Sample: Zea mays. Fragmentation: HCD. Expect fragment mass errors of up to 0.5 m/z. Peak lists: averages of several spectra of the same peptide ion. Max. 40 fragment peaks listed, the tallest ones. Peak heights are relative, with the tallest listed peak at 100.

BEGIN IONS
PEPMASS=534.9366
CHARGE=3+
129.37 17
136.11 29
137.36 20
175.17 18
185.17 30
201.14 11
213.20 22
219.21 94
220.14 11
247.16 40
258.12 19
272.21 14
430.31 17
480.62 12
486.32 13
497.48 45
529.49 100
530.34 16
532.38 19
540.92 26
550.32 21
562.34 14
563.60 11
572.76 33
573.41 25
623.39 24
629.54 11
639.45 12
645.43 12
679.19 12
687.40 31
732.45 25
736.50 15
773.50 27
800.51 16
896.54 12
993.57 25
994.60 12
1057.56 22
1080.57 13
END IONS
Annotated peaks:
175.17	y1 +R
272.21	y2 +P
550.32	y4 +M[+15.9949]M
687.40	y5 +H
800.51	y6 +L
1057.56	y8 +PC[+57.0215]
529.49	y8++
572.76	y9++ +S
629.54	y10++ +L
679.19	y11++ +V
486.32	y12+++ +V
247.16	b2 +FV
532.38	y4-H2O
219.21	a2
Best match: FVVLSPC[+57.0215]LHM[+15.9949]MPR
Confidence in the match: tentative
Other contenders: FVVLSPC[+57.0215]LHMM[+15.9949]PR (tentative)
Localization is not certain.